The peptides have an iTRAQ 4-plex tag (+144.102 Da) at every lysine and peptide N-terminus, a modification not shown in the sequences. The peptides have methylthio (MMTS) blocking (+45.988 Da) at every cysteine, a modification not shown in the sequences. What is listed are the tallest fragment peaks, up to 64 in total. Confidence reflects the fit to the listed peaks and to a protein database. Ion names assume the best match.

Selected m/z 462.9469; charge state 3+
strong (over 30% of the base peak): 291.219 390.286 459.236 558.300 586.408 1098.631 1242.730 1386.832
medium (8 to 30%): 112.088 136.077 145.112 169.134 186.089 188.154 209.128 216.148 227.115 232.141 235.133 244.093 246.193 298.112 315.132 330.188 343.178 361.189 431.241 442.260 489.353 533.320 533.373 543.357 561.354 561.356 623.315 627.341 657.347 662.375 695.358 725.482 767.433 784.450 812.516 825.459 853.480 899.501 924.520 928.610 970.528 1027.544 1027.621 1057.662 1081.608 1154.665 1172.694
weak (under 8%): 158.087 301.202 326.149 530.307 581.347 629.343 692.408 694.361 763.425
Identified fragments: y1 +K (291.22); y2 +V (390.29); y3 +V (489.35); y4 +P (586.41); y7 +VSR (928.61); y8 +E (1057.66); b1 +A (216.15); b2 +N (330.19); b3 +E (459.24); b4 +V (558.30); y5-NH3 (725.48); y6-NH3 (812.52); y9-NH3 (1154.67); a1 (188.15); a3 (431.24); a4 (530.31); precursor (1386.83); imm(R-NH3) (112.09); cleaved tag (145.11)
Sequences that fit:
1. ANEVSRPVVK (99%)
Monoisotopic mass: 1385.8234 Da
Matched intensity: 50%
Taxon: Acidithiobacillus ferrooxidans
Observed mass: 1385.819 Da

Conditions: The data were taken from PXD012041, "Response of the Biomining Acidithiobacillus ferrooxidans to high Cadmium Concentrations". Sample organism: Acidithiobacillus ferrooxidans ATCC 53993. The study asks how the biomining acidophile Acidithiobacillus ferrooxidans ATCC 53993 copes with high cadmium concentrations. Cells grown without cadmium, cells adapted to 100 mM CdSO4 and cells given a 60 min shock in 75 mM CdSO4 were compared by iTRAQ 4-plex quantitative proteomics. The three labelled samples were pooled into one mix, which was injected three times as technical replicates. Sample conditions: strain: ATCC 53993; material: cells; itraq mix: control (114), adapted to 100 mM CdSO4 (115), 60 min shock in 75 mM CdSO4 (116). Proteolysis was carried out with trypsin. Instrument | TripleTOF 5600.